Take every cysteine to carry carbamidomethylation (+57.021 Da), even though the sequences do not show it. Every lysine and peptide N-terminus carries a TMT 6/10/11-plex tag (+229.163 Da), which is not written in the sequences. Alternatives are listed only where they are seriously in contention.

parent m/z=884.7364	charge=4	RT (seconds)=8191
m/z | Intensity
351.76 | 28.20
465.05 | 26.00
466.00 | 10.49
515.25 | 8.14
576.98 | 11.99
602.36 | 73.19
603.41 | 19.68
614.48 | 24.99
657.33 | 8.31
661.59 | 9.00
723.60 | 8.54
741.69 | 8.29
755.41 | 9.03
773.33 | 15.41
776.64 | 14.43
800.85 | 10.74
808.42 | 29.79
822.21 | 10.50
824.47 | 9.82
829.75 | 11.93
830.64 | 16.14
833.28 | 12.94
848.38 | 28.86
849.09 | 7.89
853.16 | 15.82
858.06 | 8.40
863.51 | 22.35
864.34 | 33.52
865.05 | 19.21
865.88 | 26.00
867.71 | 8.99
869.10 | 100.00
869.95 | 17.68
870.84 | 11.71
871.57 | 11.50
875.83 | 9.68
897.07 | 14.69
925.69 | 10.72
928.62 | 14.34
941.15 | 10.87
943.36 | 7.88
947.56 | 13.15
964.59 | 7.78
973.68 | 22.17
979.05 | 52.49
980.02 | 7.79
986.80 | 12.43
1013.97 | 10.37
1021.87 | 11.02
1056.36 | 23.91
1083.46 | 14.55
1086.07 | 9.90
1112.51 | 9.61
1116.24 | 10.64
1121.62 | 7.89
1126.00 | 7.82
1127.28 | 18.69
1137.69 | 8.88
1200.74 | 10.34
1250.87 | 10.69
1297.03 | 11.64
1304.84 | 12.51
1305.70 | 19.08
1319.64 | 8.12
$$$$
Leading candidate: KDLLPSDM[Oxidation]AVALLEAQAGTGHIIDPATSAR
Conf.: secure
Modified residues: oxidation on M8
Calculated monoisotopic mass: 3534.9122 Da
Precursor error: +1.2 ppm
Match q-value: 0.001
Protein's organism: Homo sapiens
Precursor neutral mass: 3534.916 Da
Stretches of unproven order: K1-D2, P5-D7, M8-A9, V10-L12, E14-A15, A17-T19, G20-H21, I23-D24, P25-R30
Fragment assignments: y(6) (602.36); y(8) (830.64); y(9) (943.36); y(11) (1137.69); y(17)²⁺ (848.38); y(26)²⁺ (1304.84); b(2)²⁺ (351.76); b(4) (928.62); b(4)²⁺ (465.05); b(7)²⁺ (614.48); b(9)²⁺ (723.60); b(12)²⁺ (865.05); b(15)²⁺ (1021.87); b(16)²⁺ (1086.07); b(24)³⁺ (979.05); y(6) M+1 (603.41)

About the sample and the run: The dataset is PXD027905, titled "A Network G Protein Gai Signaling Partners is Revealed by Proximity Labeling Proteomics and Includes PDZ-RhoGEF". Sample origin: Homo sapiens. The peptides result from digestion with trypsin. Spectra were acquired by CID fragmentation; the instrument was Orbitrap Fusion. Fragments were measured at unit resolution, so match them within 0.5 m/z.